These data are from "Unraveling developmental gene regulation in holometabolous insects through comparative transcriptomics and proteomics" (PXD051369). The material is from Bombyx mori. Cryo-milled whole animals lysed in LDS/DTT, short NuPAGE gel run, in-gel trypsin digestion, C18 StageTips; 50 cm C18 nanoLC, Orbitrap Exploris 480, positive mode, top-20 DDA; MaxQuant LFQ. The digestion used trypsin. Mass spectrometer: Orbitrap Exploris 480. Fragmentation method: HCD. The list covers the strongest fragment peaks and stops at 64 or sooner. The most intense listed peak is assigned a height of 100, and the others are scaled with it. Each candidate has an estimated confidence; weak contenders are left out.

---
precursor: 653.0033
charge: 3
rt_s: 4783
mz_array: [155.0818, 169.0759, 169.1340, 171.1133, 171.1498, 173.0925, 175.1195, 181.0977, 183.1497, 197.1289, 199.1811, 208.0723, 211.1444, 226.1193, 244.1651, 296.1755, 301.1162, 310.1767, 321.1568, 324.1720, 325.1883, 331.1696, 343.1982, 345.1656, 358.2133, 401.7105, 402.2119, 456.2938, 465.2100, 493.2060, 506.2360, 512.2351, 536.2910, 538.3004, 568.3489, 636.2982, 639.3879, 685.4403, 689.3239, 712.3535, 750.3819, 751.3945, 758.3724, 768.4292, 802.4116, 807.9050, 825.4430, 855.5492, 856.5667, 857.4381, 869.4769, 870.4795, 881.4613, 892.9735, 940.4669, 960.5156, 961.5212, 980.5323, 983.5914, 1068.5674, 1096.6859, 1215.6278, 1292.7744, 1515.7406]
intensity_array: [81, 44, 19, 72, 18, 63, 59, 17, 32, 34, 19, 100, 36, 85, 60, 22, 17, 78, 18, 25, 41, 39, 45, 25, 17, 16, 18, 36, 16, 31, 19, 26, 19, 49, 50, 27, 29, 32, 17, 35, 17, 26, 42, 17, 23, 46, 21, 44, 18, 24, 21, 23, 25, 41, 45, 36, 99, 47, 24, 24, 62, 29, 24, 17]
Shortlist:
1) ATAVVNGEFKDISLSDYK, 99%
Modifications: none | Molecular formula: C87H137N21O30 | Theoretical neutral mass: 1955.9840 Da | Protein: thioredoxin-dependent peroxiredoxin (692638, A0A8R2G729) | Measured neutral mass: 1955.988 Da | Order not fixed by the main ion series: A1-T2, N6-E8, S13-L14, S15-D16, Y17-K18
Peaks accounted for:
226.1193,b3-H2O
155.0818,b2-H2O
310.1767,y2
173.0925,b2
538.3004,b6-H2O
807.9050,y14++
343.1982,b4
940.4669,y8
758.3724,y13++
325.1883,b4-H2O
712.3535,y6
1215.6278,y10
512.2351,y4
1068.5674,y9
857.4381,y15++
825.4430,y7
1515.7406,y13
301.1162,int NGE
Probable second peptide in the scan: VAPEEHPVLLTEAPLNPK (3+, m/z 652.03): b2 171.1133, y2 244.1651, y5 568.3489, y6 639.3879, y7 768.4292, y8 869.4769